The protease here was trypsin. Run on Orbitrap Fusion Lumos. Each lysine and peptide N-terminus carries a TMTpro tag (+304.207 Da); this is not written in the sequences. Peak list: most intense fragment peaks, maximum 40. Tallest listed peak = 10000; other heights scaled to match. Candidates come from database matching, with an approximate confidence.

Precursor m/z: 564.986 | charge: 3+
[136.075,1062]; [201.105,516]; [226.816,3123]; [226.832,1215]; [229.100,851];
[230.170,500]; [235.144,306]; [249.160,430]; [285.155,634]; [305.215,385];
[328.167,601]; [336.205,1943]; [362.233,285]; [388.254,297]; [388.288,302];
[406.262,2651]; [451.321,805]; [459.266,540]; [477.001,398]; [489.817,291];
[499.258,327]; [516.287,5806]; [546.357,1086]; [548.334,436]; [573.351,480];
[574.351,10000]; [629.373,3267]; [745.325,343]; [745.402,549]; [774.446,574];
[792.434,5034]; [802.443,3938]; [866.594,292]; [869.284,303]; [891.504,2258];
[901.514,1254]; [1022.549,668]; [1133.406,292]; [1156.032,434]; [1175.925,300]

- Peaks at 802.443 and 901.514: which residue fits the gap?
  The separation is 99.071, consistent with valine (V) at residue mass 99.068.

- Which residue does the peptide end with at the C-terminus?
  R, that is, arginine.

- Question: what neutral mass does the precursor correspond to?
  (m/z − 1.00728) × 3 = 1691.936 Da.

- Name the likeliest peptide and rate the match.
  TPAPMVYIGNLGR
Match confidence: almost certain

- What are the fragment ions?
  136.075	imm Y
201.105	PM-CO internal
229.100	PM internal
285.155	IGN internal
305.215	intact tag
328.167	PMV internal
406.262	b1
459.266	y4
499.258	y5-NH3
516.287	y5
546.357	a3
574.351	b3
629.373	y6
774.446	a5
792.434	y7
802.443	b5
891.504	y8
901.514	b6
1022.549	y9

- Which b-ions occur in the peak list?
  b1, b3, b5 and b6.

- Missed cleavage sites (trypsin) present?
  The peptide contains none.

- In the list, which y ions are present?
  y4, y5, y6, y7, y8 and y9.

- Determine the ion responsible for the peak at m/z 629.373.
  That's y6 at m/z 629.373, in other words the last 6 residues (IGNLGR), charge 1+.